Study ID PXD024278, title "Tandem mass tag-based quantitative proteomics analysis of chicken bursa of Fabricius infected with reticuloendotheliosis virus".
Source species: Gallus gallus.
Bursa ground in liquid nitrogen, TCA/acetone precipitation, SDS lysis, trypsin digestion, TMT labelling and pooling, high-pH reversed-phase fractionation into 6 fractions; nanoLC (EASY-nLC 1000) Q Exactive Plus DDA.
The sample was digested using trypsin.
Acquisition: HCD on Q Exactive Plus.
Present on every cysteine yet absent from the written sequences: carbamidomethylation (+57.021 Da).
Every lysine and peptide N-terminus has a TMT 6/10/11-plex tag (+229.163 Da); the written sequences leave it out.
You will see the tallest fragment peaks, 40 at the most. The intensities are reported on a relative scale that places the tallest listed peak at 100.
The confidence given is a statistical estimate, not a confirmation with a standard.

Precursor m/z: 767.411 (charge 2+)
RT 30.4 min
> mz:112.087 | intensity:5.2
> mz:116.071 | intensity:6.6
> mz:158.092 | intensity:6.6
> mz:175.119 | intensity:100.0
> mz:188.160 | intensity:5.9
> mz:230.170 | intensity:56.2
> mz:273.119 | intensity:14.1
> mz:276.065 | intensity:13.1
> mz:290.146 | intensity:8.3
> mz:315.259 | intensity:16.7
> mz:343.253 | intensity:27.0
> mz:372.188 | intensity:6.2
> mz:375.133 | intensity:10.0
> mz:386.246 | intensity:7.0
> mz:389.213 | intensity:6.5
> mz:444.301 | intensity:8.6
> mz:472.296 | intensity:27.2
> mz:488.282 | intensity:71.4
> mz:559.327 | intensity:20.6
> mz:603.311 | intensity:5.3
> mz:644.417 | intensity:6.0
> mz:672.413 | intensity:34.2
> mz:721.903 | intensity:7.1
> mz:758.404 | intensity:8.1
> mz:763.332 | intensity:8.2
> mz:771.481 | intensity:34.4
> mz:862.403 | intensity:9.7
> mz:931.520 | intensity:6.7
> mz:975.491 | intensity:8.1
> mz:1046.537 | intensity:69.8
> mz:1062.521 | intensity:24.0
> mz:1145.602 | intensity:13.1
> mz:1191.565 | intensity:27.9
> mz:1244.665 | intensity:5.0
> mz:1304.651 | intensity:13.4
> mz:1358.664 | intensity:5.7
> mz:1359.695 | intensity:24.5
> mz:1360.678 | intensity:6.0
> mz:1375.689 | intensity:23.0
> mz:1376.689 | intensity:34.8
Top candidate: LESLVCDVVDR
Certainty: very high, 99%
Chemical formula: C62[13C]4H113N16[15N]O22S | Calculated monoisotopic mass: 1532.8071 Da | Intensity explained: 85% | Residues whose order the peaks leave open: none
What each peak is: 112.087 [imm R-NH3], 158.092 [y1-NH3], 175.119 [y1], 230.170 [intact tag], 273.119 [y2-NH3], 276.065 [CD internal], 290.146 [y2], 315.259 [a1], 343.253 [b1], 372.188 [y3-NH3], 375.133 [VCD internal], 389.213 [y3], 444.301 [a2], 472.296 [b2], 488.282 [y4], 559.327 [b3], 603.311 [y5], 644.417 [a4], 672.413 [b4], 758.404 [p-H2O^2], 763.332 [y6], 771.481 [b5], 862.403 [y7], 975.491 [y8], 1046.537 [b7], 1062.521 [y9], 1145.602 [b8], 1191.565 [y10], 1244.665 [b9], 1359.695 [b10]